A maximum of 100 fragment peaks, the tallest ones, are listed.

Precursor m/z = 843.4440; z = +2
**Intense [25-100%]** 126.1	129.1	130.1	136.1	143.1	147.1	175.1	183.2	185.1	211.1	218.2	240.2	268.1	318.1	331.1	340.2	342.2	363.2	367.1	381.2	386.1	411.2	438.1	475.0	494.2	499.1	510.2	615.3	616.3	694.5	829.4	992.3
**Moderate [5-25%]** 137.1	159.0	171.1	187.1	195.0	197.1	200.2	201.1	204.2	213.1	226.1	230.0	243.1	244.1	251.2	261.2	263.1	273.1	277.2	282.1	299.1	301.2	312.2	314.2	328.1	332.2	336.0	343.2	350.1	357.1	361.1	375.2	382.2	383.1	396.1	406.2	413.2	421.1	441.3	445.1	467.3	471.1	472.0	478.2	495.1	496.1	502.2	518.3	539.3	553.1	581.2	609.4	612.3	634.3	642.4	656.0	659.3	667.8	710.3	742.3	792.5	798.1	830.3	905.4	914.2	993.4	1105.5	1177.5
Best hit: K(ac)PLEALYGYDYLAK
Assignment confidence: 0.99
Modifications: acetylation on K1
Formula: C81H120N16O23
Monoisotopic mass: 1684.8712 Da
Cleavages seen: 11 of 13
Taxon: Mus musculus
Measured neutral mass: 1684.873 Da
Annotated peaks: immonium Y = 136.1 | b3 = 381.2 | y1-H2O = 129.1 | a2 = 240.2 | y1 = 147.1 | b2 = 268.1 | b4 = 510.2 | a1 = 143.1 | y4 = 494.2 | y2 = 218.2 | y8 = 992.3 | y3 = 331.1 | y7 = 829.4 | b3-H2O = 363.2 | b3+i = 382.2 | y8+i = 993.4 | b2-NH3 = 251.2 | y5 = 609.4 | b5 = 581.2 | y9 = 1105.5 | y7+i = 830.3

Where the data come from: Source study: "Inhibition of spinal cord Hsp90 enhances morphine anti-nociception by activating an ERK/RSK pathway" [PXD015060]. Source organism: Mus musculus. The sample: material: spinal cord lysate; extract: SDS-PAGE gel slice, in-gel trypsin digest. Note that the instrument was Orbitrap Fusion Lumos. Expect fragment mass errors of up to 0.5 m/z.